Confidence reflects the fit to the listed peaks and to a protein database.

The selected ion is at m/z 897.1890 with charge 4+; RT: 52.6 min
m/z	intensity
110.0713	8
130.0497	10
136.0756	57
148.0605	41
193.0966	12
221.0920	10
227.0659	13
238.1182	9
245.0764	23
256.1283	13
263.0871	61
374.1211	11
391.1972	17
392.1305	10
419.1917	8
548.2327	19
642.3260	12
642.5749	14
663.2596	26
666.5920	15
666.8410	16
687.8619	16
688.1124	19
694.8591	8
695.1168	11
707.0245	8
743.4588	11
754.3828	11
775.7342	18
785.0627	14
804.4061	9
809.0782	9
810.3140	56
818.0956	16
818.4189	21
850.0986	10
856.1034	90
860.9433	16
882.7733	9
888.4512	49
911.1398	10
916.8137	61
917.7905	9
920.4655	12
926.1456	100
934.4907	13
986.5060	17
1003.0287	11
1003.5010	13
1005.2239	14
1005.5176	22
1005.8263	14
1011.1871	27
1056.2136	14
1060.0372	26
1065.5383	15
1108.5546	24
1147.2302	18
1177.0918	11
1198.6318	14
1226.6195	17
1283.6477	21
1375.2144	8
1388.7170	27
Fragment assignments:
148.06  y1
263.09  y2
392.13  y3
810.31  y7
743.46  b6
1198.63  b10
804.41  b14++
860.94  b15++
934.49  b16++
1060.04  b18++
707.02  b18+++
1108.55  b19++
1177.09  b20++
785.06  b20+++
1226.62  b21++
818.10  b21+++
1283.65  b22++
856.10  b22+++
888.45  b23+++
1388.72  b24++
926.15  b24+++
1011.19  b27+++
1065.54  b28+++
130.05  y1-H2O
245.08  y2-H2O
374.12  y3-H2O
193.10  internal GY-CO
221.09  internal GY
238.12  internal PTG-H2O
256.13  internal PTG
419.19  internal PTGY
548.23  internal PTGYE
663.26  internal PTGYED
110.07  Imm-H
136.08  Imm-Y
Candidates, best first:
1. IRTKPFPWGDGNHTLFHNPHVNPLPTGYEDE, 99%
Formula: C164H233N45O47
Explained intensity: 67%
Neutral mass: 3584.727 Da

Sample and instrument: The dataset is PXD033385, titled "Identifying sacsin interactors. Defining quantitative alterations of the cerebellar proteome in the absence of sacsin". Species in the dataset: Homo sapiens and Mus musculus. Digestion protease: trypsin. Precursor fragmentation: HCD.